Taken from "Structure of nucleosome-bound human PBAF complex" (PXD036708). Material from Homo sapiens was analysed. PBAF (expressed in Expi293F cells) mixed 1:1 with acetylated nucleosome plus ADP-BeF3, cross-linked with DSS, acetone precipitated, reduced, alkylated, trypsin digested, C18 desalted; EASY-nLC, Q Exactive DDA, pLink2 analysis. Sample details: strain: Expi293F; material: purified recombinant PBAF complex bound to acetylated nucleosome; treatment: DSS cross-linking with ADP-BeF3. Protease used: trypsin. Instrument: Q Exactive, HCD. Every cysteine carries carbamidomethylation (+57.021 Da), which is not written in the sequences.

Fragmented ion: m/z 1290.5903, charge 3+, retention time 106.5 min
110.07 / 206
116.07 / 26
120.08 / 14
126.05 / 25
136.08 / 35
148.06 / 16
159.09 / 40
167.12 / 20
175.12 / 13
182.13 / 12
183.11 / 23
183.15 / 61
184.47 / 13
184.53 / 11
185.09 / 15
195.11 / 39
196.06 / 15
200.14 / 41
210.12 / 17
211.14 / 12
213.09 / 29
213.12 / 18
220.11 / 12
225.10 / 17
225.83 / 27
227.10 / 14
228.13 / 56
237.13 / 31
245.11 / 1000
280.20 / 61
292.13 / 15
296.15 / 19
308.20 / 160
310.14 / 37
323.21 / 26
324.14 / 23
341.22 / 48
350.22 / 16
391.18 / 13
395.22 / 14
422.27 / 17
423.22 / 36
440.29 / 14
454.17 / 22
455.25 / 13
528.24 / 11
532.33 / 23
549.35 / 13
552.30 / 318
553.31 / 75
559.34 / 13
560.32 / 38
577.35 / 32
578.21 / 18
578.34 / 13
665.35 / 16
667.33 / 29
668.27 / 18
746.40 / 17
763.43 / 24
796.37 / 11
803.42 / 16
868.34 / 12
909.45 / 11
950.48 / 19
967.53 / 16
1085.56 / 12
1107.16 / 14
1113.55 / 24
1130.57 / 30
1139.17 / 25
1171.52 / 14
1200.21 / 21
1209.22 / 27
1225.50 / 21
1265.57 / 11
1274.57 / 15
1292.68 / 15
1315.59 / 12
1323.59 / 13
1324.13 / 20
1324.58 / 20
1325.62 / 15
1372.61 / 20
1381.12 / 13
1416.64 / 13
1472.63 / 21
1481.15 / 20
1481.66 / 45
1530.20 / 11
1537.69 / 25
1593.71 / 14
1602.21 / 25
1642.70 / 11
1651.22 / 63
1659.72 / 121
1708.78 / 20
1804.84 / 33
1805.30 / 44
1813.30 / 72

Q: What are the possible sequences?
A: QVLVHWGFYPDSYDTWVHSNDVDAEIEDPPIPE (confidence 99%)

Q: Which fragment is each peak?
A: 245.11: y2; 552.30: y5; 110.07: H immonium; 308.20: int PPI; 1659.72: b28++; 1813.30: b31++; 1651.22: b28-NH3++; 183.15: int PI-CO; 228.13: b2; 341.22: b3; 1481.66: b25++ 13C; 200.14: a2; 159.09: W immonium; 195.11: int PP; 560.32: b5-NH3; 310.14: int DPP; 423.22: int VHW; 136.08: Y immonium; 1804.84: b31-NH3++; 577.35: b5; 237.13: int VH; 1130.57: b9; 213.09: int PD; 667.33: y6; 323.21: b3-H2O; 1602.21: b27++; 1537.69: b26++; 763.43: b6; 1113.55: b9-NH3; 324.14: int HW; 454.17: int HSND; 1472.63: b25-NH3++; 1481.15: b25++; 167.12: int PP-CO; 1372.61: b23-NH3++; 950.48: b8-NH3; 296.15: int HW-CO; 578.21: int PDSYD; 210.12: b2-H2O; 746.40: b6-NH3; 225.10: int HS; 422.27: b4-H2O; 803.42: b7-NH3; 350.22: int LVH; 967.53: b8; 148.06: y1; 185.09: int PD-CO; 1325.62: b11-NH3; 440.29: b4; 227.10: y2-H2O; 1593.71: b27-NH3++; 120.08: F immonium; 1416.64: b24++; 559.34: b5-H2O; 391.18: int WGF; 1381.12: b23++; 1323.59: b22++; 549.35: a5; 455.25: y4; 211.14: int PI; 909.45: y8; 528.24: int HWGF; 1265.57: b21-NH3++; 796.37: y7

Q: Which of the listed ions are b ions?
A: b2, b3, b4, b5, b6, b8, b9, b22, b23, b24, b25, b26, b27, b28 and b31.

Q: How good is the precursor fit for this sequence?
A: Since the calculated m/z is 1290.5917, the error works out to -1.1 ppm.